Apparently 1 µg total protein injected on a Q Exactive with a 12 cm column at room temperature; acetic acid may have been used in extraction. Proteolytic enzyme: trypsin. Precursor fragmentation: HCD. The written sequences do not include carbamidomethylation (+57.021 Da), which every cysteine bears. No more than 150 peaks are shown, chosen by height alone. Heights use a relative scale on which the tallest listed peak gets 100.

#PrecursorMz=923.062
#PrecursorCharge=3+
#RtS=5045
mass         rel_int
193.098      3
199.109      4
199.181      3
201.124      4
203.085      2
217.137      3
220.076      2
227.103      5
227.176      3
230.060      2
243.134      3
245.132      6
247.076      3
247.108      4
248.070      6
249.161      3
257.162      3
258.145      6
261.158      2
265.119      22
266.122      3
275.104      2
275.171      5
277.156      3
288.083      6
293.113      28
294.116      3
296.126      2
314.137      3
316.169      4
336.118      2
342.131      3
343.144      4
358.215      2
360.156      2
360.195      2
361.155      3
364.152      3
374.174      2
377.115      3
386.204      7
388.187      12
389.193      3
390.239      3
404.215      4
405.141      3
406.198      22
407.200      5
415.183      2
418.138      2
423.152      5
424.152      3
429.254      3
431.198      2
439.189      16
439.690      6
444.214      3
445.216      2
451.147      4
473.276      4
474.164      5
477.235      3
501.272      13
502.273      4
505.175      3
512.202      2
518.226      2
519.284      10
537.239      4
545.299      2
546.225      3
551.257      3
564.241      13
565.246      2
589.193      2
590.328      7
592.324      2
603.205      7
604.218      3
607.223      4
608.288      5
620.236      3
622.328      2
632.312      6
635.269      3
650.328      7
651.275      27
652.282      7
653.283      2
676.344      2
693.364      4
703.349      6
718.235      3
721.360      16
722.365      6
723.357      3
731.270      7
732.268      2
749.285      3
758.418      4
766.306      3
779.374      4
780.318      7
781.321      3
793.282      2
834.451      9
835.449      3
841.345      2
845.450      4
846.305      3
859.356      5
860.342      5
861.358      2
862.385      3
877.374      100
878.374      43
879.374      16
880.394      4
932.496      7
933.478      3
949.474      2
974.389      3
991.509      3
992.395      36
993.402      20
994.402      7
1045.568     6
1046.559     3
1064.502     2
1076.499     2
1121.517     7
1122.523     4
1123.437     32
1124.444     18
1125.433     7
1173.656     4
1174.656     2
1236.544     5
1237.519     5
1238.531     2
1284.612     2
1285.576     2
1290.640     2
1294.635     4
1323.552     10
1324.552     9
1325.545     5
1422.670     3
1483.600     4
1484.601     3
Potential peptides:
* EYLLMAIDDGYCSLMDPESCEQK: very high, 99%
Modified residues: only the fixed ones
Intensity explained: 80%
Bond coverage: 20 of 22
Precursor neutral mass: 2766.164 Da
Residues whose order the peaks leave open: E1-Y2, Q22-K23
Labelled peaks:
199.109 PE-CO internal
199.181 LL-CO internal
201.124 SL internal
203.085 MA internal
217.137 LM-CO internal
220.076 CS-CO internal
227.103 PE internal
227.176 LL internal
230.060 CS-H2O internal
245.132 LM internal
247.076 MD internal
248.070 CS internal
249.161 YL-CO internal
257.162 y2-H2O
258.145 y2-NH3
265.119 a2
266.122 a2 M+1
275.104 b2-H2O
275.171 y2
277.156 YL internal
288.083 DDG internal
293.113 b2
294.116 b2 M+1
296.126 PES-H2O internal
314.137 PES internal
316.169 LMA internal
336.118 DGY internal
342.131 DPE internal
343.144 CSL-H2O internal
358.215 LLM internal
361.155 CSL internal
377.115 ESC internal
386.204 y3-H2O
388.187 b3-H2O
389.193 b3-H2O M+1
390.239 YLL internal
404.215 y3
406.198 b3
407.200 b3 M+1
415.183 AIDD internal
418.138 CEQ internal
429.254 LLMA internal
431.198 MAID internal
439.189 y7 2+
439.690 y7 2+ M+1
451.147 DDGY internal
474.164 PESC internal
501.272 b4-H2O
502.273 b4-H2O M+1
505.175 SCEQ internal
519.284 b4
546.225 y4-H2O
564.241 y4
565.246 y4 M+1
603.205 PESCE internal
622.328 a5
632.312 b5-H2O
650.328 b5
651.275 y5
652.282 y5 M+1
653.283 y5 M+2
693.364 a6
703.349 b6-H2O
721.360 b6
722.365 b6 M+1
731.270 PESCEQ internal
732.268 PESCEQ internal M+1
780.318 y6
781.321 y6 M+1
834.451 b7
835.449 b7 M+1
859.356 y7-H2O
860.342 y7-NH3
877.374 y7
878.374 y7 M+1
879.374 y7 M+2
949.474 b8
974.389 y8-H2O
992.395 y8
993.402 y8 M+1
994.402 y8 M+2
1064.502 b9
1121.517 b10
1122.523 b10 M+1
1123.437 y9
1124.444 y9 M+1
1236.544 y10
1323.552 y11
1324.552 y11 M+1
1325.545 y11 M+2
1483.600 y12
1484.601 y12 M+1